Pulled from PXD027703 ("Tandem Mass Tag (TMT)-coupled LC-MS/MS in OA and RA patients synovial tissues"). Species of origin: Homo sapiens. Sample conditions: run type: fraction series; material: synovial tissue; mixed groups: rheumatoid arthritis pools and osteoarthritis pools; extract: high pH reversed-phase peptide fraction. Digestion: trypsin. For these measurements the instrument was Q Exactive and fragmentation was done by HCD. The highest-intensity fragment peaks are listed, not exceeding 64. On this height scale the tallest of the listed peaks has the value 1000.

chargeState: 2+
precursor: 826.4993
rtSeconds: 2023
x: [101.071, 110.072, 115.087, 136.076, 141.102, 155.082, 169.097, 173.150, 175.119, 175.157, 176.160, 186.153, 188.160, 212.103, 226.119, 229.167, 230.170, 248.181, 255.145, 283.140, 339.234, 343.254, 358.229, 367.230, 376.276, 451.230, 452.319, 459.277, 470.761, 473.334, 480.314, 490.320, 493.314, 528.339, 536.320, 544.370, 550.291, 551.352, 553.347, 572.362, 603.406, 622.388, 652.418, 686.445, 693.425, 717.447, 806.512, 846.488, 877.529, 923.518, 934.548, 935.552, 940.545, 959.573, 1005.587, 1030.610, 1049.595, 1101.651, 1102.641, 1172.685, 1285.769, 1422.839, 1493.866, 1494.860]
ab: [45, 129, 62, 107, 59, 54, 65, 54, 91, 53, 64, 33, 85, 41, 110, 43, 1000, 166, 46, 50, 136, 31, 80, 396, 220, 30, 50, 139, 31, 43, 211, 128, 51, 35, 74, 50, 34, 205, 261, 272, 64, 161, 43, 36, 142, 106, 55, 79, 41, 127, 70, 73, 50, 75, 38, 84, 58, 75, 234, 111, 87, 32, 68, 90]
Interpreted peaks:
m/z 376.276: y1
m/z 490.320: y2
m/z 603.406: y3
m/z 717.447: y4
m/z 846.488: y5
m/z 959.573: y6
m/z 1030.610: y7
m/z 1101.651: y8
m/z 1172.685: y9
m/z 1285.769: y10
m/z 367.230: b1
m/z 480.314: b2
m/z 551.352: b3
m/z 622.388: b4
m/z 693.425: b5
m/z 806.512: b6
m/z 935.552: b7
m/z 1049.595: b8
m/z 459.277: b7-H2O 2+
m/z 339.234: a1
m/z 452.319: a2
m/z 110.072: immonium H
m/z 230.170: cleaved tag
Candidates, best first:
1. (tmt)-HLAAALENLNK(tmt), probability 0.99
Mods: a TMT 6/10/11-plex tag on the N-terminus and a TMT 6/10/11-plex tag on K11 | Formula: C68[13C]8H128N18[15N]2O20 | Precursor mass error: +1.1 ppm | Share of listed intensity explained: 55% | Bond coverage: 10 of 10 | Source protein: WASH complex subunit 5 (WASHC5, Q12768)